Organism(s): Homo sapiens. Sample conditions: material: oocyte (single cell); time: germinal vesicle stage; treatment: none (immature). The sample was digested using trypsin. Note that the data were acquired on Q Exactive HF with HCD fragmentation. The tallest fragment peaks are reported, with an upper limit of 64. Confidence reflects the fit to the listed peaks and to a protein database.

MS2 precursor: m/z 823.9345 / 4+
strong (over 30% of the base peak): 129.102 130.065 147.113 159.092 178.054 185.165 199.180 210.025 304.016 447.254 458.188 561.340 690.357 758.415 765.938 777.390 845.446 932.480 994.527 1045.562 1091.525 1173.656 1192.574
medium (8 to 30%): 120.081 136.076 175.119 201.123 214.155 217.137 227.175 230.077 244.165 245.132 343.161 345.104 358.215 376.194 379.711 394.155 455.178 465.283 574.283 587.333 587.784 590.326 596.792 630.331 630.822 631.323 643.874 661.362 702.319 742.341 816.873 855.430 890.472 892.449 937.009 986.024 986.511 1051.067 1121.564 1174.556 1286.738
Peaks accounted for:
ion	m/z
y1 +R	175.119
y3 +NS	376.194
y5 +TL	590.326
y6 +A	661.362
y7 +P	758.415
y7++	379.711
y8 +S	845.446
y9 +S	932.480
y10 +L	1045.562
y11 +K	1173.656
y11++	587.333
y12 +I	1286.738
y12++	643.874
y14++ +ML	765.938
y17++ +NDI	937.009
y19++ +LD	1051.067
b2 +II	227.175
b4 +TH	465.283
b10	1091.525
b11 +T	1192.574
b11++	596.792
b11-H2O	1174.556
b11-H2O++	587.784
b15-NH3++	816.873
a2	199.180
int(LS)	201.123
int(IM-CO)	217.137
int(DN)	230.077
int(IM)	245.132
int(LDN)	343.161
int(DND)	345.104
int(IML)	358.215
int(LDND)	458.188
Imm-F	120.081
Sequence: IITHPNFNGN(-17.03)TLDNDIMLIKLSSPATLNSR (confidence 25%); or IITHPN(-17.03)FNGNTLDNDIMLIKLSSPATLNSR (confidence 25%); or IITHPNFN(-17.03)GNTLDNDIMLIKLSSPATLNSR (confidence 25%)
Neutral mass: 3291.709 Da